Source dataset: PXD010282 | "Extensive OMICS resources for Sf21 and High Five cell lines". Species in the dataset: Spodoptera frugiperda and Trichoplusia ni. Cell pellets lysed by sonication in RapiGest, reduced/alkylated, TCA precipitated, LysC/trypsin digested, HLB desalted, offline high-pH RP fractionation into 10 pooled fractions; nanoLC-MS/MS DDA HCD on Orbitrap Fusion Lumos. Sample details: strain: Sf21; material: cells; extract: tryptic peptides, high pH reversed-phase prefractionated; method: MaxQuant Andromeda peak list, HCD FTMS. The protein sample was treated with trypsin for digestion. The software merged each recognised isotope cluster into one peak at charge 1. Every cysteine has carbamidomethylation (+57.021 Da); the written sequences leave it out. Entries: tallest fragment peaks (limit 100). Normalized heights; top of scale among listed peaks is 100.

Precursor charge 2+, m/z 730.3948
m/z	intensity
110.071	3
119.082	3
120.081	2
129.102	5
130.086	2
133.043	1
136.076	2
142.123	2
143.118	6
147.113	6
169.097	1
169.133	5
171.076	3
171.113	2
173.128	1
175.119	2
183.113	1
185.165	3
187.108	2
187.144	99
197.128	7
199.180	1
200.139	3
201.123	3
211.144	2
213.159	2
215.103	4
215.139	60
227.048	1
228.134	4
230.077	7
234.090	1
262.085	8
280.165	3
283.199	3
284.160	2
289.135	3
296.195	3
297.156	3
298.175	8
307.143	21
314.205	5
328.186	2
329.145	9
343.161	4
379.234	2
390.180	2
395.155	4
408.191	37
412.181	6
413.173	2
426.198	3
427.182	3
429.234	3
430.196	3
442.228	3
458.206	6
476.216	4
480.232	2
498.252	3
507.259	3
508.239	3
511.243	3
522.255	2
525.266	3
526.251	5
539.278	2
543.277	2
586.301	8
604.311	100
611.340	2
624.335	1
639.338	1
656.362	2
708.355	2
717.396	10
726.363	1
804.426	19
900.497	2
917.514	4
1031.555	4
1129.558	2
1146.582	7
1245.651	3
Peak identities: 147.113 is y1 +K | 307.143 is y2 +C | 408.191 is y3 +T | 507.259 is y4 +V | 604.311 is y5 +P | 717.396 is y6 +I | 804.426 is y7 +S | 917.514 is y8 +L | 1031.555 is y9 +N | 1146.582 is y10 +D | 1245.651 is y11 +V | 215.139 is b2 +TL | 314.205 is b3 +V | 429.234 is b4 +D | 543.277 is b5 +N | 656.362 is b6 +L | 129.102 is y1-H2O | 130.086 is y1-NH3 | 289.135 is y2-H2O | 390.180 is y3-H2O | 586.301 is y5-H2O | 1129.558 is y10-NH3 | 197.128 is b2-H2O | 296.195 is b3-H2O | 525.266 is b5-H2O | 526.251 is b5-NH3 | 639.338 is b6-NH3 | 726.363 is b7-NH3 | 187.144 is a2 | 173.128 is internal LS-CO | 183.113 is internal LS-H2O | 185.165 is internal LV-CO | 187.108 is internal VD-CO | 200.139 is internal NL-CO | 201.123 is internal LS | 211.144 is internal IP | 213.159 is internal LV | 215.103 is internal VD | 228.134 is internal NL | 230.077 is internal DN | 234.090 is internal TC-CO | 262.085 is internal TC | 280.165 is internal SIP-H2O | 298.175 is internal SIP | 328.186 is internal LVD | 329.145 is internal VDN | 343.161 is internal DNL | 430.196 is internal DNLS | 442.228 is internal LVDN | 458.206 is internal PVTC | 133.043 is immonium C(cam)
First choice: TLVDNLSIPVTCK (firm)
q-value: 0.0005
Taxon: Spodoptera frugiperda
Order taken from the database: T1-L2